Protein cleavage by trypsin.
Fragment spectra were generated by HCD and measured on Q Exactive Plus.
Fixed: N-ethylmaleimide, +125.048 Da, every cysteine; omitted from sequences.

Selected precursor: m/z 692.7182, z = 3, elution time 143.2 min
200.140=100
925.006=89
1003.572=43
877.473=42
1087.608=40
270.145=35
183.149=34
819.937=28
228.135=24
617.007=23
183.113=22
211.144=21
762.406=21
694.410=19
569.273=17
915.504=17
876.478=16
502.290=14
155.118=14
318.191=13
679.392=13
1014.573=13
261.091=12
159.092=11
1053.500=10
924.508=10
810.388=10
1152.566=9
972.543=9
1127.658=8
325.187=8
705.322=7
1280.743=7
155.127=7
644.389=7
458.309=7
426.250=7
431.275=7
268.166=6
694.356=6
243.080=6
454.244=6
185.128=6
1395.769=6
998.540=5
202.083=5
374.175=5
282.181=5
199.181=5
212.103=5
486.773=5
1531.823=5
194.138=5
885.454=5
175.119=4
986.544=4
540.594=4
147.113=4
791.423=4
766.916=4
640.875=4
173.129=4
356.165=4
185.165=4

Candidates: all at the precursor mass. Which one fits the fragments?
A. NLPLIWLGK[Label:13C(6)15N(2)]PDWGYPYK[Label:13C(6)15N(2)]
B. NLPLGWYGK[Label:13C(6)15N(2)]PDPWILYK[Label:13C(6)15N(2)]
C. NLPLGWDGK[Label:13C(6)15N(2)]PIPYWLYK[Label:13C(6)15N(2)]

Choose C, NLPLGWDGK[Label:13C(6)15N(2)]PIPYWLYK[Label:13C(6)15N(2)]. The matched b and y ions number 7 for A, 10 for B and 14 for C.

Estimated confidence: 0.99
Peak labels: y1 155.127, imm(W) 159.092, int LP-CO 183.149, int GK[Label:13C(6)15N(2)] 194.138, a2 200.140, int LP 211.144, b2 228.135, int PLG 268.166, y2 318.191, b3 325.187, y3 431.275, int PLGW 454.244, int PLGWD 569.273, y15(3+) 617.007, y10(2+) 640.875, y12(2+) 791.423, y13(2+) 819.937, y14(2+) 876.478, y6 877.473, y15(2+) 925.006, y16-H2O(2+) 972.543, y8 1087.608, y10 1280.743, y11 1395.769